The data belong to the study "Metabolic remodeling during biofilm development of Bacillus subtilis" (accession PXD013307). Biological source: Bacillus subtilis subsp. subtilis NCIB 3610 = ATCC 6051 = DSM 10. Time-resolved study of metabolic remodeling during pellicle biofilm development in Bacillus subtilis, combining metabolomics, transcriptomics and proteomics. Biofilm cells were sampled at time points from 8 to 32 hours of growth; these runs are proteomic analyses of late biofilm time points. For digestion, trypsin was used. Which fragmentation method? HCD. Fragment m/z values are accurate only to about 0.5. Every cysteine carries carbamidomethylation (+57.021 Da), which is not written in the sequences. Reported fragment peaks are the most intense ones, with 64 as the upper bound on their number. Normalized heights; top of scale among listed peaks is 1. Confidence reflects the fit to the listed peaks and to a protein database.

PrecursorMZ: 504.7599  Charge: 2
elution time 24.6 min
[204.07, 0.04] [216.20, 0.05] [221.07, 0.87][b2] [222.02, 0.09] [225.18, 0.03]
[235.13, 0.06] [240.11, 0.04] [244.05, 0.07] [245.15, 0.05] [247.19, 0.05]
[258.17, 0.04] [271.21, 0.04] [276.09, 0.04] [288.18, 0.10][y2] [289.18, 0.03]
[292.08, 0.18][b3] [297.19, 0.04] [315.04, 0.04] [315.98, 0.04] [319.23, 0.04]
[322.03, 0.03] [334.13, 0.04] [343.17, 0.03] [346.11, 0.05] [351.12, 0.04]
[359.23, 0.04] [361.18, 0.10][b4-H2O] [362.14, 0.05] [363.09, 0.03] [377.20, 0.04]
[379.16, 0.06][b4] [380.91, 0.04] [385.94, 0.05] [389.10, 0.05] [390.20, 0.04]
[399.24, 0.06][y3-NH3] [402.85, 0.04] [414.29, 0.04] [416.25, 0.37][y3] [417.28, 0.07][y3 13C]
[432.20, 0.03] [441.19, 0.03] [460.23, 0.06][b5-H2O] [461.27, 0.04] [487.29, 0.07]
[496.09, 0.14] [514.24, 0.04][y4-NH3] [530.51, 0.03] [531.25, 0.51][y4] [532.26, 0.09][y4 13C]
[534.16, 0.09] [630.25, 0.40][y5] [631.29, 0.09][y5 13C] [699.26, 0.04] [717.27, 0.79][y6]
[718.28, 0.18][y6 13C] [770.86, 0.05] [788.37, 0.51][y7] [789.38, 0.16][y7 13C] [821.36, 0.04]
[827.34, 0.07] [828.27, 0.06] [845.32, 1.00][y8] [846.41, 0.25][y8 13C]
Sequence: YGASVDQIR 99%
Molecular formula: C43H69N13O15
Monoisotopic mass: 1007.5036 Da
Precursor error: +1.6 ppm
Intensity explained: 74%
Protein: Putative sporulation-specific glycosylase YdhD (ydhD, O05495)
Residues: 19-27
Order taken from the database: I8-R9